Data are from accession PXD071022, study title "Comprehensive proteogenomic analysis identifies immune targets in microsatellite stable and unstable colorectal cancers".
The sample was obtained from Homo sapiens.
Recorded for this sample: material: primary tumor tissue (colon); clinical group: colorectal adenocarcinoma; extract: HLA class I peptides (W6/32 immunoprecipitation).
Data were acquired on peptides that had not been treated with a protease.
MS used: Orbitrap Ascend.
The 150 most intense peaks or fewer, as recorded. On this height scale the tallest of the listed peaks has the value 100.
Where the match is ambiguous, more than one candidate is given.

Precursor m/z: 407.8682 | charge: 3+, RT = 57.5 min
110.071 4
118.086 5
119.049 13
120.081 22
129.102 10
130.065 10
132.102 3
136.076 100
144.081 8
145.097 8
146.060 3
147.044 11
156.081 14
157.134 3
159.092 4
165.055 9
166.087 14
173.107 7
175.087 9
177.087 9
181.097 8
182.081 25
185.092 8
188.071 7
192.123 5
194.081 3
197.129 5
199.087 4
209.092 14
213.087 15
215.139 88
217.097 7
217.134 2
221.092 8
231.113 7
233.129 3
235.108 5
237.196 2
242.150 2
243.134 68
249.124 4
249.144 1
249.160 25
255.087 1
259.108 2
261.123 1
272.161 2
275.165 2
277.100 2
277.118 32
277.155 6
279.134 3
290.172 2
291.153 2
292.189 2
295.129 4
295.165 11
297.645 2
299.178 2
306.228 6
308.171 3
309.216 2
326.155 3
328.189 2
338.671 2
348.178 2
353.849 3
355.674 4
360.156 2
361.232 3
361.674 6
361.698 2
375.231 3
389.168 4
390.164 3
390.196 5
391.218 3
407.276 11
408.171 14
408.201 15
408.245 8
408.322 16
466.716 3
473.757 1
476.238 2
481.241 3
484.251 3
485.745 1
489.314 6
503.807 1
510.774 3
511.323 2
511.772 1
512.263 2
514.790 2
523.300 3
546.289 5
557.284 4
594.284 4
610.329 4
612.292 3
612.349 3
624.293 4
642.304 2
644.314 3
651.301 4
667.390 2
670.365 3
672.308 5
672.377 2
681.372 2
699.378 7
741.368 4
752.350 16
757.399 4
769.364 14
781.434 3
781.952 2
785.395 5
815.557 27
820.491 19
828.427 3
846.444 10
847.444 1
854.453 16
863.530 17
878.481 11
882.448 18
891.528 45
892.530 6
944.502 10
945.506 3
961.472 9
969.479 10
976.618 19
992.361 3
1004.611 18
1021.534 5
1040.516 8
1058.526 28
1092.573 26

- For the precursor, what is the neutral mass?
  1220.583 Da, from (m/z − 1.00728) × 3.

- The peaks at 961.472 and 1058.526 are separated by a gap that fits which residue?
  The match is proline (P): gap 97.054, residue mass 97.053.

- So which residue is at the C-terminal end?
  A, that is, alanine.

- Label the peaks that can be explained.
  177.087 -> y2, 290.172 -> y3, 484.251 -> y5, 612.349 -> y6, 699.378 -> y7, 846.444 -> y8, 961.472 -> y9, 481.241 -> y9++, 1058.526 -> y10, 261.123 -> b2, 466.716 -> b8++, 272.161 -> y3-H2O, 681.372 -> y7-H2O, 1040.516 -> y10-H2O, 233.129 -> a2, 110.071 -> imm H, 120.081 -> imm F, 136.076 -> imm Y, 847.444 -> y8 isotope

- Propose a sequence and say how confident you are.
  YPDFSKGHLSA
Certainty: 0.99

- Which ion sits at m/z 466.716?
  The peak at m/z 466.716 is b8++: the first 8 residues (YPDFSKGH), charge 2+.

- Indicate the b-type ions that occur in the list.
  b2 and b8.

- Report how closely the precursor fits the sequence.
  The calculated m/z is 407.8681, so the error is +0.1 ppm.